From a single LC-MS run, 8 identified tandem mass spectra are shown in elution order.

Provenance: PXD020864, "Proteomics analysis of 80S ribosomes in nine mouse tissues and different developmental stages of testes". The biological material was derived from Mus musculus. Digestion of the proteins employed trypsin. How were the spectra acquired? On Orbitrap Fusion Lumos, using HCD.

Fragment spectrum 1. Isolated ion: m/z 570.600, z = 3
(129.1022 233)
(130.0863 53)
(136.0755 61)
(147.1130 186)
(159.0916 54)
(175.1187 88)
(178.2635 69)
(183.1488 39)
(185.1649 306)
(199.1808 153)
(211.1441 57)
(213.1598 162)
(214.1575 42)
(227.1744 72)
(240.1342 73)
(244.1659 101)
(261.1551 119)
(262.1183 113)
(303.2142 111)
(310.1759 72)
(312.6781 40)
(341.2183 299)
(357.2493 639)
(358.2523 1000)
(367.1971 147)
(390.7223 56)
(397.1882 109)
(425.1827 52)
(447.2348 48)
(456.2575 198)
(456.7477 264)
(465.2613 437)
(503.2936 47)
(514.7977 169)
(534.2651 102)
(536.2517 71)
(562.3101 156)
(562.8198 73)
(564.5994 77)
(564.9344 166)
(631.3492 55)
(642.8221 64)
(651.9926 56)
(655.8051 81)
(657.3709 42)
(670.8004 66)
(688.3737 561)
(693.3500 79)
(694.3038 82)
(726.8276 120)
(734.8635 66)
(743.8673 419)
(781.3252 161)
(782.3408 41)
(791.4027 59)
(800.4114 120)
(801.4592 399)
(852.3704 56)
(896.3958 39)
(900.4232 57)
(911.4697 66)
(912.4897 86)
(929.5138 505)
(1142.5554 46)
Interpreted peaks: y1 +K (147.1130), y2 +N (261.1551), y3 +W (447.2348), y4 +S (534.2651), y5 +C[Carbamidomethyl] (694.3038), y6 +S (781.3252), y7 +A (852.3704), y12^2+ (726.8276), b13^2+ (782.3408), y1-18 (129.1022), y1-17 (130.0863), b2-18 (240.1342), b5-18^2+ (312.6781), b8-18 (911.4697), precursor-18^3+ (564.5994), precursor-17^3+ (564.9344), imm W (159.0916)
Interpretation: EKIRDESASC[Carbamidomethyl]SWNK, probability 90%
Likely interfering peptide: LVQLGQAEKR (2+), giving y1 (175.1187), b2 (213.1598), y2 (303.2142), b3 (341.2183), y4 (503.2936), y5 (631.3492), y6 (688.3737), y7 (801.4592), y8 (929.5138)

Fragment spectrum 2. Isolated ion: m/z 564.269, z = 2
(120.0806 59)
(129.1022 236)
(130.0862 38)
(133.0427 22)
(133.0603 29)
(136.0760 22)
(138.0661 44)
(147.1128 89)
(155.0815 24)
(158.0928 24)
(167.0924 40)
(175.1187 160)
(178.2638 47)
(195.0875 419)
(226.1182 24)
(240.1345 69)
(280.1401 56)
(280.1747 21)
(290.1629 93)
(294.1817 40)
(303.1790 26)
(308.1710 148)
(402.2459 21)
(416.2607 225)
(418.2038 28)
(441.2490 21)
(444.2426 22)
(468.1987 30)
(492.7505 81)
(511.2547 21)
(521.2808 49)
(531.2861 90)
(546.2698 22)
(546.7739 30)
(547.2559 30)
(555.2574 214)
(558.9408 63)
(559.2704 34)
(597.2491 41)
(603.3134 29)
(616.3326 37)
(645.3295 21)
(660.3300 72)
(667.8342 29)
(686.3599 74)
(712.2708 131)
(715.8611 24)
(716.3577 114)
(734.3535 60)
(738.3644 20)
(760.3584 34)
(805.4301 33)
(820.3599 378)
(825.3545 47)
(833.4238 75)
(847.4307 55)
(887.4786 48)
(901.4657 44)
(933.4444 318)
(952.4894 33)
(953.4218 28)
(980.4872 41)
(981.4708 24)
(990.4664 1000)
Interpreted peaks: y1 +R (175.1187), y2 +Q (303.1790), y3 +L (416.2607), y4 +D (531.2861), y5 +E (660.3300), y6 +C[Carbamidomethyl] (820.3599), y7 +I (933.4444), y8 +G (990.4664), b2 +HG (195.0875), b3 +I (308.1710), b4 +C[Carbamidomethyl] (468.1987), b5 +E (597.2491), b6 +D (712.2708), b7 +L (825.3545), b8 +Q (953.4218), y1-17 (158.0928), b3-18 (290.1629), a2 (167.0924), a3 (280.1747), precursor-18^2+ (555.2574), imm C(cam) (133.0427)
Interpretation: HGIC[Carbamidomethyl]EDLQR, probability 99%

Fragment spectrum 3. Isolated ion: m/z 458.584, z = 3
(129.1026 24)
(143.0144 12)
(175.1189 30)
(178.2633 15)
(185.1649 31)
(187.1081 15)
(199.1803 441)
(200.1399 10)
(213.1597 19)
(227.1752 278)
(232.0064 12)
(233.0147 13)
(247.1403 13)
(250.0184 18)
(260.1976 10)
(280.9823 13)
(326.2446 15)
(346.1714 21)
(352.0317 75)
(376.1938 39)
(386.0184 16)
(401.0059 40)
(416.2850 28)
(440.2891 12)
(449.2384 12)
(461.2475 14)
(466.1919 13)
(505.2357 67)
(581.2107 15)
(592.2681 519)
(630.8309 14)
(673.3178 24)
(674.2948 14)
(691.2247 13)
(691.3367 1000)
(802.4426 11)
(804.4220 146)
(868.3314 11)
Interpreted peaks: y1 +R (175.1189), y4 +TAN (461.2475), y7 +EVI (802.4426), y12^2+ (630.8309)
Interpretation: IDGTGKEVITANR, probability 90%
Likely interfering peptide: LLVSENSR (2+), giving b2 (227.1752), b3 (326.2446), y3 (376.1938), y4 (505.2357), y5 (592.2681), y6 (691.3367), y7 (804.4220)

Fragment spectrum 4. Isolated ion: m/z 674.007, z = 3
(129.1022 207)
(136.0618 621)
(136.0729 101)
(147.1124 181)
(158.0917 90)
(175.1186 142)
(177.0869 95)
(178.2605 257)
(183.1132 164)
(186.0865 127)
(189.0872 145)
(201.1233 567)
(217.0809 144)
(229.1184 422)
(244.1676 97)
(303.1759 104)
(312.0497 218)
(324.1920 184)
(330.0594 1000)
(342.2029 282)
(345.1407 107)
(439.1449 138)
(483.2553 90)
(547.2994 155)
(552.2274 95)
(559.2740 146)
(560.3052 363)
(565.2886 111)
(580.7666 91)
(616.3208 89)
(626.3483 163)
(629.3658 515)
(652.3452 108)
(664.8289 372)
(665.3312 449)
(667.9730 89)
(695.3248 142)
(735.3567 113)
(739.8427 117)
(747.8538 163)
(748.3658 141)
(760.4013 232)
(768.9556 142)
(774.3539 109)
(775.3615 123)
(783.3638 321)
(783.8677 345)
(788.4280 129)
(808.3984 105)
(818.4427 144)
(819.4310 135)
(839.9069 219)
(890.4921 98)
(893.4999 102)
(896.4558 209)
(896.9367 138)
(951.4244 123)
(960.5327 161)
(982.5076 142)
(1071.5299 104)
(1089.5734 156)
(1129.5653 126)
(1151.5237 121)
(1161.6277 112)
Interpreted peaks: y2 +AS (177.0869), y7 (735.3567), y9 +SE (951.4244), y11 +AE (1151.5237), y14^2+ +SQK (747.8538), y15^2+ +A (783.3638), y16^2+ +L (839.9069), y17^2+ +L (896.4558), b2 +EV (229.1184), b3 +L (342.2029), y13-18^2+ (695.3248), y15-18^2+ (774.3539), b3-18 (324.1920), a2 (201.1233), y15^2+ isotope (783.8677)
Interpretation: EVLLASQKAESEAKETEAS, probability 90%

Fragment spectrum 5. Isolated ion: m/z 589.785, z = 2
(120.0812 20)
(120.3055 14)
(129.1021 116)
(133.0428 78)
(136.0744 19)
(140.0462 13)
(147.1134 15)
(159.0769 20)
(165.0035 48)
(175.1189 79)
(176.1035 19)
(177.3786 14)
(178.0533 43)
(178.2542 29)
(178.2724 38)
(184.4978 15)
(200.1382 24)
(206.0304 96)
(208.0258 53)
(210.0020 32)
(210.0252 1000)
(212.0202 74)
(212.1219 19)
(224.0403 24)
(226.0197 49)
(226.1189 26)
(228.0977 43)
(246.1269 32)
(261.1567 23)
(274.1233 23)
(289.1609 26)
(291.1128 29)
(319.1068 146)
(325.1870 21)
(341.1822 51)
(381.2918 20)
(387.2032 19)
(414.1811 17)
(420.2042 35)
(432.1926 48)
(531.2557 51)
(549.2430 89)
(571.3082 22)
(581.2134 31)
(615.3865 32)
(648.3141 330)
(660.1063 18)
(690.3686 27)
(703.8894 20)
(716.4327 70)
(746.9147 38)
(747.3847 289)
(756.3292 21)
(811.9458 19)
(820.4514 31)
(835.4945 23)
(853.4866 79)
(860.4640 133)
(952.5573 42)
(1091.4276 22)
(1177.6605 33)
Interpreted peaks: y1 +R (175.1189), y3 +GG (289.1609), y4 +M (420.2042), y5 +E (549.2430), y6 +V (648.3141), y7 +V (747.3847), y8 +L (860.4640), b2 +TG (159.0769), b3 +C[Carbamidomethyl] (319.1068), b4 +L (432.1926), b5 +V (531.2557), b4-18 (414.1811), a3 (291.1128), imm C(cam) (133.0428)
Interpretation: TGC[Carbamidomethyl]LVVEMGGR, probability 99%

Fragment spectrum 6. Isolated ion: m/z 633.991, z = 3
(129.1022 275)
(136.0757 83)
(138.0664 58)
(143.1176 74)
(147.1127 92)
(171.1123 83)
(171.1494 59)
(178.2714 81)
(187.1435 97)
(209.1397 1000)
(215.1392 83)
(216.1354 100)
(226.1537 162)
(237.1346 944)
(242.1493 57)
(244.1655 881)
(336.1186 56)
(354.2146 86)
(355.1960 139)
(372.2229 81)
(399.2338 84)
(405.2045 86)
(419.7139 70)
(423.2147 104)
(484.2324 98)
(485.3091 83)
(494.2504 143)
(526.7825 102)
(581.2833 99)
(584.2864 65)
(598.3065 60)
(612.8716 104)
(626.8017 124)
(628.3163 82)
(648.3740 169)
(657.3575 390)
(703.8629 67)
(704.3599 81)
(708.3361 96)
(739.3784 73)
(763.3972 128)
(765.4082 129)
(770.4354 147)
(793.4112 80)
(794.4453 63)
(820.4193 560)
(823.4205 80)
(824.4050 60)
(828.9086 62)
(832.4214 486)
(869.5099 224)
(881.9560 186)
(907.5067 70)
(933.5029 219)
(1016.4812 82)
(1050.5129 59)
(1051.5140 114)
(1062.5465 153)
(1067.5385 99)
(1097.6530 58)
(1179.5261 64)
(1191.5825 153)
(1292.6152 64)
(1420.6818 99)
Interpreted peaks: y1 +K (147.1127), y2 +P (244.1655), y3 +Q (372.2229), y4 +L (485.3091), y5 +Y (648.3740), y6 +D (763.3972), y7 +G (820.4193), y8 +L (933.5029), y9 +E (1062.5465), y10 +E (1191.5825), y12^2+ +SK (703.8629), y13^2+ +A (739.3784), y14^2+ +W (832.4214), y15^2+ +V (881.9560), b2 +HV (237.1346), b3 +W (423.2147), b4 +A (494.2504), b5 +S (581.2833), b6^2+ +K (355.1960), b7^2+ +E (419.7139), b8^2+ +E (484.2324), b11^2+ +LGD (626.8017), b12^2+ +Y (708.3361), b14^2+ +LQ (828.9086), y1-18 (129.1022), y2-18 (226.1537), y3-18 (354.2146), y14-18^2+ (823.4205), b3-18 (405.2045), a2 (209.1397), precursor-17^3+ (628.3163), internal-LG-28 (143.1176), internal-LG (171.1123), internal-SK (216.1354), internal-LQ (242.1493), internal-GDY (336.1186), imm Y (136.0757), y12^2+ isotope (704.3599)
Interpretation: HVWASKEELGDYLQPK, probability 99%

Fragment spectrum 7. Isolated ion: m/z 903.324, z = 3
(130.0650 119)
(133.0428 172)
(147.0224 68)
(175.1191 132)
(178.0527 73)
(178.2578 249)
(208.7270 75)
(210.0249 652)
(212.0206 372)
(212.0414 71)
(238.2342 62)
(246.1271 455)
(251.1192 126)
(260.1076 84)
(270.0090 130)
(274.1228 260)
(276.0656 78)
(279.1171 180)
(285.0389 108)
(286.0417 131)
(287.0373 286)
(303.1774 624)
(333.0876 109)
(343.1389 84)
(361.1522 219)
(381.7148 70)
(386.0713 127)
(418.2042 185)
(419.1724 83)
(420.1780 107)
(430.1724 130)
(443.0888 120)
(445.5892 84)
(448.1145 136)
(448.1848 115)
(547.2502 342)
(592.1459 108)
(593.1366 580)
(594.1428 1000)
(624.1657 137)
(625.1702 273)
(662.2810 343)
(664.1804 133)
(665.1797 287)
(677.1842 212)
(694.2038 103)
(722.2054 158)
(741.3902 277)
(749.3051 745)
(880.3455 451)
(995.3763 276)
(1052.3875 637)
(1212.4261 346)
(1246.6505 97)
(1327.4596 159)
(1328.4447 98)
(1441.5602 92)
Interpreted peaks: y1 +R (175.1191), y2 +Q (303.1774), y3 +D (418.2042), y4 +E (547.2502), y5 +D (662.2810), y6 +S (749.3051), y7 +M (880.3455), y8 +D (995.3763), y9 +G (1052.3875), y10 +C[Carbamidomethyl] (1212.4261), y11 +D (1327.4596), b2 +C[Carbamidomethyl]I (274.1228), b3 +S (361.1522), b4 +S (448.1848), b3-18 (343.1389), b4-18 (430.1724), a1 (133.0428), a2 (246.1271), internal-VC[Carbamidomethyl] (260.1076), internal-C[Carbamidomethyl]D (276.0656), internal-C[Carbamidomethyl]DG (333.0876), internal-C[Carbamidomethyl]DGD (448.1145)
Interpretation: C[Carbamidomethyl]ISSSWVC[Carbamidomethyl]DGDNDC[Carbamidomethyl]GDMSDEDQR, probability 99%

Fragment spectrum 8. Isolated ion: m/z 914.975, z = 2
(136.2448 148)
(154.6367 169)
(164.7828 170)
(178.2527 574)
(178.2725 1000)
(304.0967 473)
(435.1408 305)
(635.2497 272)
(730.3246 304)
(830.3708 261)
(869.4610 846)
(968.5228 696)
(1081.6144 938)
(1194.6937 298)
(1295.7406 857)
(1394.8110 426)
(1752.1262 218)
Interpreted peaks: y8 (869.4610), y9 +V (968.5228), y10 +L (1081.6144), y11 +I (1194.6937), y12 +T (1295.7406), y13 +V (1394.8110), b3 +DMG (304.0967), b4 +M (435.1408), b6 +VT (635.2497), b7-18 (730.3246)
Interpretation: DMGMVTILVHNTASALR, probability 90%